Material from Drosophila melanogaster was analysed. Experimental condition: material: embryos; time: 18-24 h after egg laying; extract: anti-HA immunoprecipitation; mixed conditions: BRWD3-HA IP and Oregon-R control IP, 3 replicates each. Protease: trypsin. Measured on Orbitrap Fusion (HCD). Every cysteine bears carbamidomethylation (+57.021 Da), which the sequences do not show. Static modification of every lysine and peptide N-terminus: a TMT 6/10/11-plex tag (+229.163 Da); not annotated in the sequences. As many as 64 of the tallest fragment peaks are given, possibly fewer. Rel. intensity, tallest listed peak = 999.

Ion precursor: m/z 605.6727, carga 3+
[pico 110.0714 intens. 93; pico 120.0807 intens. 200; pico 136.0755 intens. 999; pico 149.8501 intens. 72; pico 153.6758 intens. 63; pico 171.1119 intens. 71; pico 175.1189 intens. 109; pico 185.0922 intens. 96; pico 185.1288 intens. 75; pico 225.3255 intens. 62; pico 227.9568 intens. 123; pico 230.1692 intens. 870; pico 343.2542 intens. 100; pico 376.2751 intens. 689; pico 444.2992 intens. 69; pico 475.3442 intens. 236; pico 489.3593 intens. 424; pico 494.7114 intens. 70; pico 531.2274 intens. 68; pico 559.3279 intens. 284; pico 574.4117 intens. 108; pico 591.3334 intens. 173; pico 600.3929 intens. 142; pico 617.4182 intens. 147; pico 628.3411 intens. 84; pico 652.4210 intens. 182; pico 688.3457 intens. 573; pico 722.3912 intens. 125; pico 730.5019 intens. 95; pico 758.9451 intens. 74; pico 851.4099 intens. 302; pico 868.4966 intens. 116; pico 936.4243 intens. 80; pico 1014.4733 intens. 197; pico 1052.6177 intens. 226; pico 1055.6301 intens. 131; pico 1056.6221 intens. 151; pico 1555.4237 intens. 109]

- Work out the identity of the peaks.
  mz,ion
376.2751,y1
489.3593,y2
617.4182,y3
730.5019,y4
688.3457,b5
851.4099,b6
1014.4733,b7
600.3929,y3-NH3
185.1288,internal AL
136.0755,Y immonium
230.1692,intact tag

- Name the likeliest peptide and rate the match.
  GTQGDYYALQLK
ID confidence: high

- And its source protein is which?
  Neurexin-4 (Nrx-IV, Q94887), residues 234 to 245 (other genes whose proteins hold it: 1).

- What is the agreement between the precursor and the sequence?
  We calculate m/z 605.6733, so the error is -0.9 ppm.

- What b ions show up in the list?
  b5, b6 and b7.